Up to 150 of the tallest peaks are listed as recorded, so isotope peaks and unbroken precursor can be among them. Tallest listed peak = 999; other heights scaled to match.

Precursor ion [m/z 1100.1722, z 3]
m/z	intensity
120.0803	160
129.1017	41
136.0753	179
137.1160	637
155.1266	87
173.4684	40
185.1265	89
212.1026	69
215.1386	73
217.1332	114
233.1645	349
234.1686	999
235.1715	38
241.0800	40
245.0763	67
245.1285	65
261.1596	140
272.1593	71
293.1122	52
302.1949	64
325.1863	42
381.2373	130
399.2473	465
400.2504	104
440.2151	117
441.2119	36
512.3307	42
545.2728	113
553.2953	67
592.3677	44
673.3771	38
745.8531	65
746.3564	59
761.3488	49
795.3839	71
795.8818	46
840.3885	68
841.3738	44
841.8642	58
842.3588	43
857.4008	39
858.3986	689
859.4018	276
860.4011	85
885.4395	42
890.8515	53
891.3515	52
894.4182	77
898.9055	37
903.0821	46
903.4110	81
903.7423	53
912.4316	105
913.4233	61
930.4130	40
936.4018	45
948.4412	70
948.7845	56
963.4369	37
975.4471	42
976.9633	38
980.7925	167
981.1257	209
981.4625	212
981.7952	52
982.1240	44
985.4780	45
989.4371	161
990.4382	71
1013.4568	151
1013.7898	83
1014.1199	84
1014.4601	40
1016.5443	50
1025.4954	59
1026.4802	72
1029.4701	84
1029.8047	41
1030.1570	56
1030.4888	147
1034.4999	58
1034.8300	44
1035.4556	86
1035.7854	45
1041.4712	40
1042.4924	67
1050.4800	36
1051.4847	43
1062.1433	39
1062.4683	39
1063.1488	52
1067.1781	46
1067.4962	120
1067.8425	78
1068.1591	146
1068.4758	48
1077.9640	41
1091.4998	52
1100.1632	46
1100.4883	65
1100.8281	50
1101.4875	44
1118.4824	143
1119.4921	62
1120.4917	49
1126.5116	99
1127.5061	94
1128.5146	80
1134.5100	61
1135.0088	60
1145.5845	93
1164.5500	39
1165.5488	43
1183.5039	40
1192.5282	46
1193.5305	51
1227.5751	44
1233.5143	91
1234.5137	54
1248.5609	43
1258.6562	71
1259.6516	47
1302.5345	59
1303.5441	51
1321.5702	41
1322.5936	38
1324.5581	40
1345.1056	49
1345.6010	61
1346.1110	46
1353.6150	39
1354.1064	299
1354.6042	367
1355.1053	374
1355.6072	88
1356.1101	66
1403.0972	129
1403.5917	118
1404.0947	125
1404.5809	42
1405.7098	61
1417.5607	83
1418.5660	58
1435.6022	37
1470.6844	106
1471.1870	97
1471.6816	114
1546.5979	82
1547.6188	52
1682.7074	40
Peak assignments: {"185.1265": "y(1) +R(+10.01)", "272.1593": "y(2) +S", "545.2728": "y(4) +C(+57.02)I", "761.3488": "y(6) +SE", "858.3986": "y(7) +P", "989.4371": "y(8) +M", "1118.4824": "y(9) +E", "1233.5143": "y(10) +D", "890.8515": "y(14)++", "1183.5039": "y(19)++", "1403.0972": "y(23)++", "1013.4568": "y(25)+++ +PK(+8.01)", "1062.4683": "y(26)+++ +F", "261.1596": "b(2) +IF", "840.3885": "y(7)-H2O", "841.3738": "y(7)-NH3", "1302.5345": "y(11)-H3PO4", "1417.5607": "y(12)-H3PO4", "1546.5979": "y(13)-H3PO4", "1682.7074": "y(14)-H3PO4", "841.8642": "y(14)-H3PO4++", "1077.9640": "y(18)-H3PO4++", "1134.5100": "y(19)-H3PO4++", "1248.5609": "y(21)-H3PO4++", "1354.1064": "y(23)-H3PO4++", "1470.6844": "y(25)-H3PO4++", "233.1645": "a(2)", "1100.1632": "precursor+++", "325.1863": "internal-PNL", "381.2373": "internal-FPK(+8.01)", "440.2151": "internal-PNLD", "553.2953": "internal-PNLDI", "673.3771": "internal-PK(+8.01)PNLD", "120.0803": "Imm-F", "441.2119": "internal-PNLD iso1", "842.3588": "y(14)-H3PO4++ iso1", "859.4018": "y(7) iso1", "860.4011": "y(7) iso2", "891.3515": "y(14)++ iso1", "990.4382": "y(8) iso1", "1013.7898": "y(25)+++ iso1", "1014.1199": "y(25)+++ iso2", "1014.4601": "y(25)+++ iso3", "1100.4883": "precursor+++ iso1", "1100.8281": "precursor+++ iso2", "1119.4921": "y(9) iso1", "1120.4917": "y(9) iso2", "1135.0088": "y(19)-H3PO4++ iso1", "1234.5137": "y(10) iso1", "1303.5441": "y(11)-H3PO4 iso1", "1354.6042": "y(23)-H3PO4++ iso1", "1355.1053": "y(23)-H3PO4++ iso2", "1355.6072": "y(23)-H3PO4++ iso3", "1403.5917": "y(23)++ iso1", "1404.0947": "y(23)++ iso2", "1404.5809": "y(23)++ iso3", "1418.5660": "y(12)-H3PO4 iso1", "1471.1870": "y(25)-H3PO4++ iso1", "1471.6816": "y(25)-H3PO4++ iso2", "1547.6188": "y(13)-H3PO4 iso1"}
Potential peptides:
1. IFPK(+8.01)PNLDITEEIK(+8.01)EDS(+79.97)DEMPSEC(+57.02)ISR(+10.01), firm
Calculated mass: 3297.5032 Da
Error: -2.6 ppm
Intensity explained: 45%
Bonds covered: 13 of 26
From protein: RNA-binding region-containing protein 3 (RNPC3, Q96LT9)
Protein's organism: Homo sapiens
Order not shown by the fragments: P3-K4, P5-D8, I9-I13, K14-S17, S22-E23, C24-I25

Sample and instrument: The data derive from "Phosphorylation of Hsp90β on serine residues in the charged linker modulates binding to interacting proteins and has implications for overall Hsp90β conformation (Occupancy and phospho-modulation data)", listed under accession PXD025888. Sample organism: Homo sapiens. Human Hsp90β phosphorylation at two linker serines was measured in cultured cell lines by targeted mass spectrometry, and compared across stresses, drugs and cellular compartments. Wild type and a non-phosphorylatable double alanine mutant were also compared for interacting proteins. Instrument: Orbitrap Fusion.